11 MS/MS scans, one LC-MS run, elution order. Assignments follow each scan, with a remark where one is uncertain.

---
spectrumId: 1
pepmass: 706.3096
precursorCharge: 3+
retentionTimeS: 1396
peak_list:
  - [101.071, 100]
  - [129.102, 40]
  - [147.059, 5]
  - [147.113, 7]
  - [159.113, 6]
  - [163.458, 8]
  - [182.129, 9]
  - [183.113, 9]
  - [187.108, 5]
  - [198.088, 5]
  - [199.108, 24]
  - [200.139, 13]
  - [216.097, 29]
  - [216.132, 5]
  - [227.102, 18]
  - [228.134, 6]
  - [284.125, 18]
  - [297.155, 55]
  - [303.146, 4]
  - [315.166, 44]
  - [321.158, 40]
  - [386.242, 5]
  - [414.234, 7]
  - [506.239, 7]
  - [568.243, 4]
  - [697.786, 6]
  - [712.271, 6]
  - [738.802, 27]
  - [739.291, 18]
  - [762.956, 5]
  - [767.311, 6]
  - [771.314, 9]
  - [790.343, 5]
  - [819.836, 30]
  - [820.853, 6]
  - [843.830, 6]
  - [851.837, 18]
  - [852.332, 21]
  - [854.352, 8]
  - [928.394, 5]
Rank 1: VSQVPEGPESDHSNM[+15.9949]GQC[+71.0371]K with an M+1 precursor
Est. probability: 0.90
Fragment matches: 147.113 -> y1; 321.158 -> y2; 506.239 -> y4; 767.311 -> y6; 854.352 -> y7; 738.802 -> y13++; 851.837 -> y15++; 187.108 -> b2; 315.166 -> b3; 414.234 -> b4; 129.102 -> y1-H2O; 303.146 -> y2-H2O; 297.155 -> b3-H2O; 159.113 -> a2; 386.242 -> a4; 284.125 -> int PEG; 101.071 -> imm. Q; 852.332 -> y15++ M+1

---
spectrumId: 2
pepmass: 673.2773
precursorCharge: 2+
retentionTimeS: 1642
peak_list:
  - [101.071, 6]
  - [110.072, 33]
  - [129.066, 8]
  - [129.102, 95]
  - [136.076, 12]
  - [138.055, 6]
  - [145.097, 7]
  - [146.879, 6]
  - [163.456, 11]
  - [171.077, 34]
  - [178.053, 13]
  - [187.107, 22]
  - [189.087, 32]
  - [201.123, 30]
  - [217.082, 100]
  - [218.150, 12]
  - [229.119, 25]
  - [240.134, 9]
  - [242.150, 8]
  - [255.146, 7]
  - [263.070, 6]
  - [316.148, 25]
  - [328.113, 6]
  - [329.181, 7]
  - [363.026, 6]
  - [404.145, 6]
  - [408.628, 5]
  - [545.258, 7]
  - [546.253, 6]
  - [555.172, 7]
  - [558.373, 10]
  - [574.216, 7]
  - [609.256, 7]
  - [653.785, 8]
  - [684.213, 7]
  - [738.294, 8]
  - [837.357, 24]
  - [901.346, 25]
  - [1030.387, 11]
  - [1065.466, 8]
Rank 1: TDVEYEM(ox)DEKA
Est. probability: 0.99
Molecular formula: C55H84N12O25S
Calculated mass: 1344.5391 Da
Mass error: +0.7 ppm
Share of listed intensity explained: 51%
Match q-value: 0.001
Order not fixed by the main ion series: T1-D2, M7-E9, K10-A11
Fragment matches: 218.150 -> y2; 609.256 -> y5; 738.294 -> y6; 901.346 -> y7; 1030.387 -> y8; 217.082 -> b2; 316.148 -> b3; 201.123 -> y2-NH3; 329.181 -> y3-H2O; 837.357 -> y7-CH4SO; 1065.466 -> y9-CH4SO; 189.087 -> a2; 229.119 -> int VE; 263.070 -> int M(ox)D; 555.172 -> int YEM(ox)D; 136.076 -> imm. Y

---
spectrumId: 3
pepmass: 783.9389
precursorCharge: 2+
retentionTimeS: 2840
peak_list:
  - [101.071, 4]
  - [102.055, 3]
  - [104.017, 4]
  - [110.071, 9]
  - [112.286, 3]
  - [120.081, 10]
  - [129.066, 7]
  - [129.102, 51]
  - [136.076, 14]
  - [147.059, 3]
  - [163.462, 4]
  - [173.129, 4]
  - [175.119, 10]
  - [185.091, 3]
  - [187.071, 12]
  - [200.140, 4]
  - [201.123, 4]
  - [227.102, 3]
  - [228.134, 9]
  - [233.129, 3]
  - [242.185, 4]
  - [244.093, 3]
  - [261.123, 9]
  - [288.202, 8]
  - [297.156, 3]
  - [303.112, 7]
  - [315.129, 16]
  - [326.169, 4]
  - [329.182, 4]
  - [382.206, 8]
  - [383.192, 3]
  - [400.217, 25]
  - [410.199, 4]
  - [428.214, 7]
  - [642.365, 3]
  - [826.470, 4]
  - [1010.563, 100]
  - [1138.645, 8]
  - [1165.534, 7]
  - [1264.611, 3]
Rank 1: AGEGLKPSPAQLELR with an M+1 precursor
Est. probability: 0.99
Molecular formula: C68H116N20O22
Calculated mass: 1564.8573 Da
Share of listed intensity explained: 56%
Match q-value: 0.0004
Order not fixed by the main ion series: A1-G2, E3-G4, P7-S8, P9-E13
Fragment matches: 175.119 -> y1; 288.202 -> y2; 826.470 -> y7; 1010.563 -> y9; 1138.645 -> y10; 129.066 -> b2; 315.129 -> b4; 428.214 -> b5; 400.217 -> y3-NH3; 410.199 -> b5-H2O; 101.071 -> a2; 185.091 -> int PS; 187.071 -> int GE; 242.185 -> int LK; 244.093 -> int GEG; 297.156 -> int PAQ; 102.055 -> imm. E

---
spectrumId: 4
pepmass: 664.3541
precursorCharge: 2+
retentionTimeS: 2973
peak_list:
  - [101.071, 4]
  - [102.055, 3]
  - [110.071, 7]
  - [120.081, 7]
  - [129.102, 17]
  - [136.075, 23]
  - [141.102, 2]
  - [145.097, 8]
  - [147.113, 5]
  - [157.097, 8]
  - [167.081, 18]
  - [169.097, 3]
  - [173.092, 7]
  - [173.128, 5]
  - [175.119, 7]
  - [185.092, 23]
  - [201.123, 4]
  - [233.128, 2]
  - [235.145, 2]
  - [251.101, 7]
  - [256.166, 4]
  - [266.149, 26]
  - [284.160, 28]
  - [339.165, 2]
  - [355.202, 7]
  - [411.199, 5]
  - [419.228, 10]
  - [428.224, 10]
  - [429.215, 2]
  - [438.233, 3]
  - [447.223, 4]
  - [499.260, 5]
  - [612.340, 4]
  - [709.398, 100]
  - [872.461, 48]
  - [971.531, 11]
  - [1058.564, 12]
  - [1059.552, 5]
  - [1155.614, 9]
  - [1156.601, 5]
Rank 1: TAPSAAAP(ox)RRADK
Est. probability: 0.35
Fragment matches: 147.113 -> y1; 971.531 -> y9; 1058.564 -> y10; 1155.614 -> y11; 173.092 -> b2; 499.260 -> b6; 129.102 -> y1-H2O; 339.165 -> b4-H2O; 145.097 -> a2

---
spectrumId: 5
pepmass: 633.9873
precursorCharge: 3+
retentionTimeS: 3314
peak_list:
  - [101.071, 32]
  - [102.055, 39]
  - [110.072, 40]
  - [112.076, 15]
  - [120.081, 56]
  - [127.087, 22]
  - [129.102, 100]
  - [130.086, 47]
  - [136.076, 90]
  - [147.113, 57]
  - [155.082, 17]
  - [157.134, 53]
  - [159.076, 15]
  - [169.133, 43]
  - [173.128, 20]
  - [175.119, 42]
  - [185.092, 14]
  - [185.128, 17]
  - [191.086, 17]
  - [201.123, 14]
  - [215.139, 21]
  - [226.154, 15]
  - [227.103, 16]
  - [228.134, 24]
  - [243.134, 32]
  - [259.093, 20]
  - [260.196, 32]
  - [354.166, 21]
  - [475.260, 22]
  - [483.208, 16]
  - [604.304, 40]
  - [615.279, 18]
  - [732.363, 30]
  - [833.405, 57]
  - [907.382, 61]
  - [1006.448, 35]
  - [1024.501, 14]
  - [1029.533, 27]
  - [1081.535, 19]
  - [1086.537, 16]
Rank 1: EELEAQLGPVTQETQAR with an M+1 precursor
Est. probability: 0.98
Molecular formula: C79H131N23O31
Calculated mass: 1897.9381 Da
Share of listed intensity explained: 27%
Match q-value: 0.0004
Order not fixed by the main ion series: L3-G8, P9-V10, T14-A16
Fragment matches: 175.119 -> y1; 475.260 -> y4; 604.304 -> y5; 732.363 -> y6; 833.405 -> y7; 1029.533 -> y9; 259.093 -> b2; 354.166 -> b3-H2O; 483.208 -> b4-H2O; 102.055 -> a1; 101.071 -> imm. Q

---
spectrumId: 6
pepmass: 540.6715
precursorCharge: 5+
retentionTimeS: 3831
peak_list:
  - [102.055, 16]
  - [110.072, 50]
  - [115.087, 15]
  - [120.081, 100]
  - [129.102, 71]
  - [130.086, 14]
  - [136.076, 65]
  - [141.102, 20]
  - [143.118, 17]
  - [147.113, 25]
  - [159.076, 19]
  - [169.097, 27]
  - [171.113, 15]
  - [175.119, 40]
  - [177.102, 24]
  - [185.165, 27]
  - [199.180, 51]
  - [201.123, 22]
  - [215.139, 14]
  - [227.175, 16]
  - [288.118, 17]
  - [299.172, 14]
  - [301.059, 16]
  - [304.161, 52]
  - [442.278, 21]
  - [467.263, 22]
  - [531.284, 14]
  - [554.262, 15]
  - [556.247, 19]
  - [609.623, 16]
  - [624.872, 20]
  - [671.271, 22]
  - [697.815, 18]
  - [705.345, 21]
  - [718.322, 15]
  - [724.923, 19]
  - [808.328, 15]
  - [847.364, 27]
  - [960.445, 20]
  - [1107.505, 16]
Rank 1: AAGVPALGFSPM(ox)NHTPVLLHDHDER with an M+2 precursor
Est. probability: 0.75
Fragment matches: 175.119 -> y1; 304.161 -> y2; 556.247 -> y4; 671.271 -> y5; 808.328 -> y6; 609.623 -> y15+++; 299.172 -> b4; 467.263 -> b6; 1107.505 -> y19-NH3++; 115.087 -> a2; 102.055 -> imm. E; 110.072 -> imm. H; 120.081 -> imm. F

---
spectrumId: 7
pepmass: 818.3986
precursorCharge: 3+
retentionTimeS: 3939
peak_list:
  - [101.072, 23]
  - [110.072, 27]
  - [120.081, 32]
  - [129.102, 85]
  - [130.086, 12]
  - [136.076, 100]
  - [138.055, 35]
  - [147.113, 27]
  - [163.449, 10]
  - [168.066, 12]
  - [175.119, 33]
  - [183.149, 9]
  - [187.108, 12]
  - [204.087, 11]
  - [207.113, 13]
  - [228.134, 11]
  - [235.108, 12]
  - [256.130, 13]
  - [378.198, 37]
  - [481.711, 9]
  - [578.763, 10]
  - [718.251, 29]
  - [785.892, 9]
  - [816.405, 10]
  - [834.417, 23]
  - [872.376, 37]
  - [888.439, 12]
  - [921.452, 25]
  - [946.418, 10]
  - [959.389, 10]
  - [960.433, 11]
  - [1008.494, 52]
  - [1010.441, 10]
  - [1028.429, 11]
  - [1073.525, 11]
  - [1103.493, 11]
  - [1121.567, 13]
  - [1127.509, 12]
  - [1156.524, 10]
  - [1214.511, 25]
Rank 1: YEHDDIVSSVSVLSSGTQAVSGSK with an M+1 precursor
Est. probability: 0.90
Molecular formula: C103H166N28O41
Calculated mass: 2451.1765 Da
Share of listed intensity explained: 61%
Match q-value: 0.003
Order not fixed by the main ion series: Y1-V7, S8-V12, G16-V20, S21-S23
Fragment matches: 147.113 -> y1; 378.198 -> y4; 834.417 -> y9; 921.452 -> y10; 1008.494 -> y11; 1121.567 -> y12; 872.376 -> b7; 129.102 -> y1-H2O; 130.086 -> y1-NH3; 816.405 -> y9-H2O; 1028.429 -> b9-H2O; 1127.509 -> b10-H2O; 1214.511 -> b11-H2O; 187.108 -> int VS; 101.072 -> imm. Q; 110.072 -> imm. H; 136.076 -> imm. Y

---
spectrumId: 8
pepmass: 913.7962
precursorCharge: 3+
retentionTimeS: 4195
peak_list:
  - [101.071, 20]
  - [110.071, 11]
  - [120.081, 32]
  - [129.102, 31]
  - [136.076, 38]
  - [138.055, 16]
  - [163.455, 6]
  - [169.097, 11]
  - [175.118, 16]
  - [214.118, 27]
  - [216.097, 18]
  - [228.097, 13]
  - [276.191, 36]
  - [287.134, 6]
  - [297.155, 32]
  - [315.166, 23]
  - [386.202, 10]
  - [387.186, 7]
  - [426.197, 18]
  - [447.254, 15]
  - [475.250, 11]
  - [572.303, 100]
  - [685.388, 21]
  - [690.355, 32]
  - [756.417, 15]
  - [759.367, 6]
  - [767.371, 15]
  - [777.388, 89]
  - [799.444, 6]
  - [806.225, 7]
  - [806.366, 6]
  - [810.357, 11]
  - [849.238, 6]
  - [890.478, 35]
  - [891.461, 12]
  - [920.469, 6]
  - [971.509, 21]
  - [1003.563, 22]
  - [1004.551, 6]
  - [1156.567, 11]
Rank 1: VNTFFSTLKEEASQGQSQALPAQEK with an M+1 precursor
Est. probability: 0.85
Molecular formula: C119H188N32O42
Calculated mass: 2737.3559 Da
Share of listed intensity explained: 60%
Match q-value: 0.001
Order not fixed by the main ion series: V1-N2, F4-Q16, S17-Q18, A22-K25
Fragment matches: 475.250 -> y4; 572.303 -> y5; 685.388 -> y6; 756.417 -> y7; 971.509 -> y9; 214.118 -> b2; 315.166 -> b3; 129.102 -> y1-H2O; 386.202 -> y3-H2O; 387.186 -> y3-NH3; 777.388 -> y15-H2O++; 297.155 -> b3-H2O; 169.097 -> int PA; 216.097 -> int NT; 287.134 -> int ASQ; 426.197 -> int PAQE; 101.071 -> imm. Q; 120.081 -> imm. F

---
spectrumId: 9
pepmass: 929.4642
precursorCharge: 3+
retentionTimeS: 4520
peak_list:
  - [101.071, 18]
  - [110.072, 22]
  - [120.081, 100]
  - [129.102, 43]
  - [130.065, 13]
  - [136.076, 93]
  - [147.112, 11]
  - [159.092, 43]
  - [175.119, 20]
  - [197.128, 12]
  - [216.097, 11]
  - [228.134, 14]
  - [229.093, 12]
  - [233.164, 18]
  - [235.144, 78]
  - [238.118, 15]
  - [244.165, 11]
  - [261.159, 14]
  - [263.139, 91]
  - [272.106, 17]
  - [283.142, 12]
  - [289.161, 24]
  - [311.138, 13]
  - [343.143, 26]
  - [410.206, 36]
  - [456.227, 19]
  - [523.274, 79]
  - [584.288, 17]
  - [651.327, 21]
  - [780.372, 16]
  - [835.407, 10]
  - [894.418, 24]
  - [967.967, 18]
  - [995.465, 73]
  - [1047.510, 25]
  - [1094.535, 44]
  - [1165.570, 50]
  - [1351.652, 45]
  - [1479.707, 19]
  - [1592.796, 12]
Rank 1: VYFLNNTPC[+71.0371]ALQWAVTNEQPHGGR
Est. probability: 0.90
Fragment matches: 175.119 -> y1; 289.161 -> y3; 523.274 -> y5; 651.327 -> y6; 780.372 -> y7; 894.418 -> y8; 995.465 -> y9; 1094.535 -> y10; 1165.570 -> y11; 1351.652 -> y12; 1479.707 -> y13; 1592.796 -> y14; 967.967 -> y17++; 263.139 -> b2; 410.206 -> b3; 235.144 -> a2; 216.097 -> int NT; 228.134 -> int LN; 229.093 -> int NN; 233.164 -> int FL-CO; 261.159 -> int FL; 272.106 -> int PC[+71.0371]; 283.142 -> int YF-CO; 311.138 -> int YF; 343.143 -> int PC[+71.0371]A; 456.227 -> int PC[+71.0371]AL; 584.288 -> int PC[+71.0371]ALQ; 101.071 -> imm. Q; 110.072 -> imm. H; 120.081 -> imm. F; 136.076 -> imm. Y; 159.092 -> imm. W

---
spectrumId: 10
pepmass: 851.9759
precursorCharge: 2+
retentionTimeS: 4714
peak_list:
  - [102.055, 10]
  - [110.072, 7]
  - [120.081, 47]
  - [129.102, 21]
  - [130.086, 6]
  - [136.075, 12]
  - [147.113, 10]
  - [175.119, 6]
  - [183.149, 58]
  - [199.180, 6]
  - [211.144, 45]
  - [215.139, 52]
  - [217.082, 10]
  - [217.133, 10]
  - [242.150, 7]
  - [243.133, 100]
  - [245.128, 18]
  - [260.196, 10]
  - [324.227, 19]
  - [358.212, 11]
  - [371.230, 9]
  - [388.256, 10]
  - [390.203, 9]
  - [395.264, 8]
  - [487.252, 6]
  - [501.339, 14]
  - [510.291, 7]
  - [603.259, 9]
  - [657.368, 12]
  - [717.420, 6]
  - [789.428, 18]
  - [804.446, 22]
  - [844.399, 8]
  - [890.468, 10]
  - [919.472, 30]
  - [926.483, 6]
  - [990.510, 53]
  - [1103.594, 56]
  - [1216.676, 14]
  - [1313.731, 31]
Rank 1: IEFPILADSSELQLK
Est. probability: 0.90
Molecular formula: C78H127N17O25
Calculated mass: 1701.9189 Da
Mass error: +10.8 ppm
Share of listed intensity explained: 90%
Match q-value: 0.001
Order not fixed by the main ion series: I1-E2, S10-E11
Fragment matches: 147.113 -> y1; 260.196 -> y2; 388.256 -> y3; 501.339 -> y4; 717.420 -> y6; 804.446 -> y7; 919.472 -> y8; 990.510 -> y9; 1103.594 -> y10; 1216.676 -> y11; 1313.731 -> y12; 657.368 -> y12++; 243.133 -> b2; 390.203 -> b3; 487.252 -> b4; 129.102 -> y1-H2O; 130.086 -> y1-NH3; 371.230 -> y3-NH3; 215.139 -> a2; 183.149 -> int PI-CO; 211.144 -> int PI; 217.082 -> int SE; 217.133 -> int FP-CO; 242.150 -> int LQ; 245.128 -> int FP; 324.227 -> int PIL; 358.212 -> int FPI; 395.264 -> int PILA; 510.291 -> int PILAD; 102.055 -> imm. E; 120.081 -> imm. F

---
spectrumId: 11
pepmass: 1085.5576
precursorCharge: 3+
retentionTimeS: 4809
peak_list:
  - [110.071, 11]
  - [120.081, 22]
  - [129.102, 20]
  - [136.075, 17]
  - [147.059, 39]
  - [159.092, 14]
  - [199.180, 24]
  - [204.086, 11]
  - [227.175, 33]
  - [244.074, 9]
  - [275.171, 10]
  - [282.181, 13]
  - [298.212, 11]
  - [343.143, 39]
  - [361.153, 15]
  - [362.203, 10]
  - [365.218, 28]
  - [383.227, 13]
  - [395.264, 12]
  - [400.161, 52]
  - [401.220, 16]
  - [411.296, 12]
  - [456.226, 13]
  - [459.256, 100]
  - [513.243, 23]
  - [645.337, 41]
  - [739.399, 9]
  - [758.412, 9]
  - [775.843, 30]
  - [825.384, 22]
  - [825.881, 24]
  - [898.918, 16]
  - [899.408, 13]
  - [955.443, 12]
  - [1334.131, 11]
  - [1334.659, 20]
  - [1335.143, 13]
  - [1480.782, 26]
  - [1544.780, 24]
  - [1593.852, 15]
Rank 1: LLC[+71.0371]SVPGPGGAETHFNQLEDVFLLWPSAGK with an M+1 precursor
Est. probability: 0.25
Runners-up: LLC[+71.0371]SVPGPGGAETHFN[+0.9840]QLEDVFLLWPSAGK (0.25); LLC[+71.0371]SVPGPGGAETHFNQ[+0.9840]LEDVFLLWPSAGK (0.05)
The 1 Da shift has two readings: isotope or deamidation.
Fragment matches (top candidate): 275.171 -> y3; 362.203 -> y4; 459.256 -> y5; 645.337 -> y6; 758.412 -> y7; 227.175 -> b2; 401.220 -> b3; 129.102 -> y1-H2O; 199.180 -> a2; 343.143 -> int C[+71.0371]SV-H2O; 361.153 -> int C[+71.0371]SV; 110.071 -> imm. H; 120.081 -> imm. F; 159.092 -> imm. W

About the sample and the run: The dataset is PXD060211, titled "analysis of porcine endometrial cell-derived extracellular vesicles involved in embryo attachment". The sample was prepared from Sus scrofa domesticus. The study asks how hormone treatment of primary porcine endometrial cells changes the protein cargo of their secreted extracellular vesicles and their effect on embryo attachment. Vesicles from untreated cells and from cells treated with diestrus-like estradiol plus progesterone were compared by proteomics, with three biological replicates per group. The sample: strain: primary endometrial cells; material: extracellular vesicles from cell culture medium; medium: DMEM without fetal bovine serum. Protein digestion was performed with trypsin. Acquisition was done on Q Exactive.